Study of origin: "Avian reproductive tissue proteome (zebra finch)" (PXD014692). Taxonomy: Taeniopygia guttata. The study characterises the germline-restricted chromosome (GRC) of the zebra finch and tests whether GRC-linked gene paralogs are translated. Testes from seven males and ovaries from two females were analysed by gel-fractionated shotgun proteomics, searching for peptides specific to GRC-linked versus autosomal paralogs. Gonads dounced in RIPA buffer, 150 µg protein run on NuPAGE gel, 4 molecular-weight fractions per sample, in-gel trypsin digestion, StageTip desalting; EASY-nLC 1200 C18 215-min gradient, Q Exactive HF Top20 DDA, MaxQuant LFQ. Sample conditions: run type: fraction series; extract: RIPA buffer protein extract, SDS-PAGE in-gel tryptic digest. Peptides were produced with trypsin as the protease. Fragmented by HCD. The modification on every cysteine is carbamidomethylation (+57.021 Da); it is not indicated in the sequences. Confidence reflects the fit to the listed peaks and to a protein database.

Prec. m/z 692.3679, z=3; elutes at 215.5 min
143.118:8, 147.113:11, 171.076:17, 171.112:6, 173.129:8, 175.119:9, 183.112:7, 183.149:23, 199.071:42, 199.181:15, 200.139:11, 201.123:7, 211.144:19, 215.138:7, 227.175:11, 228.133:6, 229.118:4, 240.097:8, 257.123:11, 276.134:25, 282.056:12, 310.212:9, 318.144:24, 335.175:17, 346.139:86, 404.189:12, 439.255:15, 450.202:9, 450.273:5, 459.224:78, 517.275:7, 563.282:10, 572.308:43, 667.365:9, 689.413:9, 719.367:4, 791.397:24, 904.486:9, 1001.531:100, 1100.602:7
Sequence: (+26.02)-DGFLLFQQVPLVEIDGMK
How sure: 90%
Competing matches: none found
Mods: an acetaldehyde adduct on the N-terminus | Explained intensity: 89% | Cleavages seen: 12 of 17 | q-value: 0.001 | Organism: Taeniopygia guttata
Peak assignments: 147.113 y1 | 171.076 a2 | 183.149 int. PL-CO | 199.071 b2 | 199.181 int. LL-CO | 200.139 int. QV-CO | 201.123 int. VE-CO | 211.144 int. PL | 227.175 int. LL | 228.133 int. QV | 229.118 int. VE | 257.123 int. QQ | 276.134 int. FQ | 310.212 int. VPL | 318.144 a3 | 335.175 y3 | 346.139 b3 | 404.189 int. FQQ | 439.255 int. PLVE | 450.202 y4 | 459.224 b4 | 517.275 int. LFQQ | 563.282 y5 | 572.308 b5 | 667.365 int. PLVEID | 791.397 y7 | 904.486 y8 | 1001.531 y9 | 1100.602 y10